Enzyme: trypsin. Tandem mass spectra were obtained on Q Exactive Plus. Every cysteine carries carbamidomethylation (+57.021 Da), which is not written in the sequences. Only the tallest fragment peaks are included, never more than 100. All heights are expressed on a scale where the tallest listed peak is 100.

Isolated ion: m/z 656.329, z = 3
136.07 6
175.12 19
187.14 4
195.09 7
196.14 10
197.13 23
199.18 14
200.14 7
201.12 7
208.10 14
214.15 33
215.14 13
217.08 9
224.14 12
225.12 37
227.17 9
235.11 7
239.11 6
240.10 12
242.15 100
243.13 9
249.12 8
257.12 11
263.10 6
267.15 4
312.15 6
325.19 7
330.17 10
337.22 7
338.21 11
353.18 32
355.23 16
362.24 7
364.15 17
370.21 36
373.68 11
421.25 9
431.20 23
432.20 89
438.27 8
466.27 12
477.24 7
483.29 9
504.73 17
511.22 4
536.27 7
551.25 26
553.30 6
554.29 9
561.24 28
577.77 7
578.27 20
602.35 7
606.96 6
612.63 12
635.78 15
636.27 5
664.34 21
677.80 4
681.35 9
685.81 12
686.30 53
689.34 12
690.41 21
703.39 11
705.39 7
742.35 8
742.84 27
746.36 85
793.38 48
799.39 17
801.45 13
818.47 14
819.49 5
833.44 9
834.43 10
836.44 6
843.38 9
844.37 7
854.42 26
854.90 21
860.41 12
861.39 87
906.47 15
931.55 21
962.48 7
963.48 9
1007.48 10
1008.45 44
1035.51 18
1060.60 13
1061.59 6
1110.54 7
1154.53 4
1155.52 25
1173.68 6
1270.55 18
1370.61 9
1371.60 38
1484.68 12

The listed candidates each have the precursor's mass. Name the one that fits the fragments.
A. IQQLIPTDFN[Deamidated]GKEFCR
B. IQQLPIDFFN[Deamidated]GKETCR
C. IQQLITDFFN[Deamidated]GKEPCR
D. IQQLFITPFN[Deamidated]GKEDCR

Choice C (IQQLITDFFN[Deamidated]GKEPCR).

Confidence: almost certain
Peak assignments: 175.12: y1, 432.20: y3, 561.24: y4, 689.34: y5, 746.36: y6, 373.68: y6²⁺, 861.39: y7, 431.20: y7²⁺, 1008.45: y8, 504.73: y8²⁺, 1155.52: y9, 578.27: y9²⁺, 1270.55: y10, 635.78: y10²⁺, 1371.60: y11, 686.30: y11²⁺, 1484.68: y12, 742.84: y12²⁺, 799.39: y13²⁺, 242.15: b2, 370.21: b3, 483.29: b4, 843.38: y7-H2O, 854.42: y14-H2O²⁺, 854.90: y14-NH3²⁺, 224.14: b2-H2O, 225.12: b2-NH3, 353.18: b3-NH3, 214.15: a2, 187.14: int. IT-CO, 197.13: int. IT-H2O, 199.18: int. LI-CO, 215.14: int. IT, 217.08: int. TD, 227.17: int. LI, 235.11: int. DF-CO, 257.12: int. QQ, 263.10: int. DF, 312.15: int. ITD-H2O, 330.17: int. ITD, 355.23: int. QLI, 364.15: int. TDF, 477.24: int. ITDF, 511.22: int. TDFF